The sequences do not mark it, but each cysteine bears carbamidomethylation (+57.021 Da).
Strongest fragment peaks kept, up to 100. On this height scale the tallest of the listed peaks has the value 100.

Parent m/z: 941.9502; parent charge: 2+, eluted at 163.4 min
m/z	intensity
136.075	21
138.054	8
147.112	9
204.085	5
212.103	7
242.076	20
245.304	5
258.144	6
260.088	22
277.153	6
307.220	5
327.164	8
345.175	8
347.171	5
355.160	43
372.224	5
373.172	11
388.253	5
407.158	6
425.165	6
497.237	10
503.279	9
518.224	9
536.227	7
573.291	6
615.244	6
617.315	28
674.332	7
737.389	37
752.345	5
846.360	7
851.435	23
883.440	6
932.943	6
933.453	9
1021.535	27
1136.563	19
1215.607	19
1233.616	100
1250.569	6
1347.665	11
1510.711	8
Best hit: DGSIYNPN[Deamidated]GINPHDLQK
Est. probability: 0.99
Monoisotopic mass: 1881.8857 Da
Error: +0.1 ppm
Matched intensity: 81%
Peak assignments: 1233.616 [y11] | 355.160 [b4-H2O] | 737.389 [y6] | 617.315 [y11^2+] | 1021.535 [y9] | 851.435 [y7] | 260.088 [b3] | 136.075 [imm. Y] | 242.076 [b3-H2O] | 1215.607 [y11-H2O] | 1136.563 [y10] | 373.172 [b4] | 1347.665 [y12] | 518.224 [b5-H2O] | 503.279 [y4] | 147.112 [y1] | 345.175 [a4] | 1510.711 [y13] | 536.227 [b5] | 674.332 [y12^2+] | 212.103 [int. NP] | 932.943 [precursor-H2O^2+] | 258.144 [y2-NH3] | 277.153 [int. IY] | 388.253 [y3]

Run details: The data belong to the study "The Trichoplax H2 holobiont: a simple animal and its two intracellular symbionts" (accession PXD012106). Sampled organism(s): Trichoplax sp. H2. Sample conditions: material: whole animals. Peptides were produced with trypsin as the protease. The measurements used Q Exactive as the mass spectrometer and HCD for fragmentation.